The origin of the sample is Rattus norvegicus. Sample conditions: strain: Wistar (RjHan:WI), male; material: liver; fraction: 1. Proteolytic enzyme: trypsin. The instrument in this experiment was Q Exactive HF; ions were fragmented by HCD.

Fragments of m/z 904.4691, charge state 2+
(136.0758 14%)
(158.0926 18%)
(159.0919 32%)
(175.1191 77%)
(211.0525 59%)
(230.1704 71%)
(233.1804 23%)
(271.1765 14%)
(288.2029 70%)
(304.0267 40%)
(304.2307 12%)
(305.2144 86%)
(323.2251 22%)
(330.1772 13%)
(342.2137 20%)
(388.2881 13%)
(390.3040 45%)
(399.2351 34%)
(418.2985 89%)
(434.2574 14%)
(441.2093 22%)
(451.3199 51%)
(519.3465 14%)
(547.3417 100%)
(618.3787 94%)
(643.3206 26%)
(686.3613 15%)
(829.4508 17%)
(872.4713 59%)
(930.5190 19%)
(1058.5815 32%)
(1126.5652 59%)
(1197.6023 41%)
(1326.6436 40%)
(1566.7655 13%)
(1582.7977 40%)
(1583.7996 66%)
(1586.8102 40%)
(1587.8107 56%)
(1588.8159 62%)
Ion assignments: y1 +R 175.1191 | y2 +L 288.2029 | b1 +(+304.21)-L 418.2985 | b2 +E 547.3417 | b3 +A 618.3787 | b6 +PSQ 930.5190 | b7 +Q 1058.5815 | y1-NH3 158.0926 | y2-NH3 271.1765 | y3-H2O 399.2351 | y5-CH4SO 686.3613 | y9-CH4SO 1126.5652 | y10-CH4SO 1197.6023 | y11-CH4SO 1326.6436 | a1 390.3040 | a2 519.3465 | precursor-CH4SO++ 872.4713 | int(PSQQ) 441.2093 | W immonium 159.0919 | tag ion 305.2144
Shortlist:
* (+304.21)-LEAPSQQWM(+15.99)ELR - 0.99
Modifications: a TMTpro tag on the N-terminus and oxidation on M9; Calculated monoisotopic mass: 1806.9259 Da; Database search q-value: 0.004; Observed mass: 1806.924 Da; Order not fixed by the main ion series: P4-Q6, W8-E10